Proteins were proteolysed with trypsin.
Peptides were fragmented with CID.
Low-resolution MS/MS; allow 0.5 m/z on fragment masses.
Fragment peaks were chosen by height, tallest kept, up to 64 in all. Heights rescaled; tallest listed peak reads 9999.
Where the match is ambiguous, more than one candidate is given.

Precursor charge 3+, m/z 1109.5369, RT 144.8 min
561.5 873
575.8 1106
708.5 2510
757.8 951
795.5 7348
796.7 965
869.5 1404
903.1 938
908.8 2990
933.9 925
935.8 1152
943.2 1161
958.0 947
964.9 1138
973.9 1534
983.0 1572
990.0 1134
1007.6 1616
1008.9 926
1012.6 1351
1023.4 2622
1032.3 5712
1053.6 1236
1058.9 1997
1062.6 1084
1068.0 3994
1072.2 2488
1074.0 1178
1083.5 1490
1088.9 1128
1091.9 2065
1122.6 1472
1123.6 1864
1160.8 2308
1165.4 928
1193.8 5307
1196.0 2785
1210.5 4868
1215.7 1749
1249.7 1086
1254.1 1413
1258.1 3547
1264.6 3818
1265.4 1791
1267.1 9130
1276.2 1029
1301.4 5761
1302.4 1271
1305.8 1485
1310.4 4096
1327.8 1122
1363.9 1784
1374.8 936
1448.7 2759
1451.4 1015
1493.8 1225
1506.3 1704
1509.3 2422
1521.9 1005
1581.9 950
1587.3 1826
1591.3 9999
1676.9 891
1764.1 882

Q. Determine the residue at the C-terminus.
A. Lysine [K].

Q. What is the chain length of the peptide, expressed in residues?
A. It contains 31 residues.

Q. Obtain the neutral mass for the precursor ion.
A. 3325.589 Da, the result of (m/z minus 1.00728) times 3.

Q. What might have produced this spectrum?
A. NLNPDFTMGHSLGEYSSLVAADVLSFEDAVK
Confidence: firm

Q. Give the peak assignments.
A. 561.5 y5; 708.5 y6; 795.5 y7; 796.7 y7 isotope; 1007.6 y9; 1032.3 b19(2+); 1058.9 b20-H2O(2+); 1068.0 b20(2+); 1091.9 y21-H2O(2+); 1122.6 y10; 1160.8 b22(2+); 1193.8 y11; 1210.5 b23(2+); 1264.6 y12; 1265.4 y12 isotope; 1267.1 b24(2+); 1301.4 b25-H2O(2+); 1310.4 b25(2+); 1327.8 b12; 1363.9 y13; 1374.8 b26-H2O(2+); 1581.9 b30-H2O(2+); 1676.9 b15

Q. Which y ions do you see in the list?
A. y5, y6, y7, y9, y10, y11, y12 and y13.

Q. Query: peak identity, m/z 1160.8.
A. What appears at m/z 1160.8 is b22(2+), namely the first 22 residues (NLNPDFTMGHSLGEYSSLVAAD), charge 2+.

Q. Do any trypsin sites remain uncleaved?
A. Zero.

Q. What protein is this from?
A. Malonyl CoA-acyl carrier protein transacylase (fabD, Q93QD4), residues 79 to 109; it is shared, with other genes numbering 2.